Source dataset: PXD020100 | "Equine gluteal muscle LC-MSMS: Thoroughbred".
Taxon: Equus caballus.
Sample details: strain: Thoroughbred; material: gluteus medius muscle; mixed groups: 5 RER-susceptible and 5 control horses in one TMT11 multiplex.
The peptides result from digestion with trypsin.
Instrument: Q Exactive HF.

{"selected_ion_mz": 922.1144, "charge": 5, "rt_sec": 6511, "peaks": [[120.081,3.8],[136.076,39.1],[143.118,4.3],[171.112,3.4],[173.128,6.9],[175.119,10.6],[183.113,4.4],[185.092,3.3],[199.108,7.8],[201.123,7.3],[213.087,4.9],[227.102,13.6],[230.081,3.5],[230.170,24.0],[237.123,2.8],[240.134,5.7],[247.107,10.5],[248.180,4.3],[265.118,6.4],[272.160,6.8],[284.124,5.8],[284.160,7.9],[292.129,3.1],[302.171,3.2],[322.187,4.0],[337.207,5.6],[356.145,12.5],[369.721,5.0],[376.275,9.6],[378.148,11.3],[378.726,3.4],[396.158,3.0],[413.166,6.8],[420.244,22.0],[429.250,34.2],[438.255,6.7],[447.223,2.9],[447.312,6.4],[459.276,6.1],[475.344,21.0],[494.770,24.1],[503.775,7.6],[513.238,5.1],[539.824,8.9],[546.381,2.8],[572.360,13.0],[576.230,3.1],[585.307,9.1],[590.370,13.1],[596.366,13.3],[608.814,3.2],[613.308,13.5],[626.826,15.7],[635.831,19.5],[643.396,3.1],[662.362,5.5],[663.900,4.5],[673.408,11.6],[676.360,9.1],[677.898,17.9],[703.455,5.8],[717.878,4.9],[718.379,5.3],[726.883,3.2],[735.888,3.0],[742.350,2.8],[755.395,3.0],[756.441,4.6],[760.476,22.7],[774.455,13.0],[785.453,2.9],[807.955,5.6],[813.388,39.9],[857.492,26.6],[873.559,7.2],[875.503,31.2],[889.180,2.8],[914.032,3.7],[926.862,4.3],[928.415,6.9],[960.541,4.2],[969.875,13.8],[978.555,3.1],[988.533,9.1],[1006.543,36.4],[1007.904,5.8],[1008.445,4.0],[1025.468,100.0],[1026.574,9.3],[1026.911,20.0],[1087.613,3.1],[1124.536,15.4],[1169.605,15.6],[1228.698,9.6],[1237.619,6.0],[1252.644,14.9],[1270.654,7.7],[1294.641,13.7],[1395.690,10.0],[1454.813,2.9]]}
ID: (+229.16)-AGPHK(+229.16)EIYPYVIQELRPTLNELGISTPEELGLDK(+229.16)V
Posterior probability: 90%
Elemental formula: C202[13C]12H344N47[15N]3O61 | Calculated monoisotopic mass: 4605.5667 Da | Precursor mass error: -6.7 ppm | Share of listed intensity explained: 29% | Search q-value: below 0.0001 | Protein match: Cytochrome c oxidase subunit 5A, mitochondrial (COX5A, A0A5F5Q1P8) | Order not fixed by the main ion series: A1-E6, P9-Y10, Q13-N20, L22-G23, I24-T26, P27-E29, K34-V35
Fragment assignments:
y2 475.344
y3 590.370
y4 703.455
y5 760.476
y6 873.559
y9 1228.698
b6(2+) 539.824
b7(2+) 596.366
b8(2+) 677.898
b10(2+) 807.955
b11(2+) 857.492
b12(2+) 914.032
b20(3+) 926.862
b21(3+) 969.875
b23(3+) 1026.574
y3-H2O 572.360
int IST-H2O 284.160
int IST 302.171
int PEE 356.145
int GLDK(+229.16) 643.396
Y immonium 136.076
whole tag 230.170
b23(3+) isotope 1026.911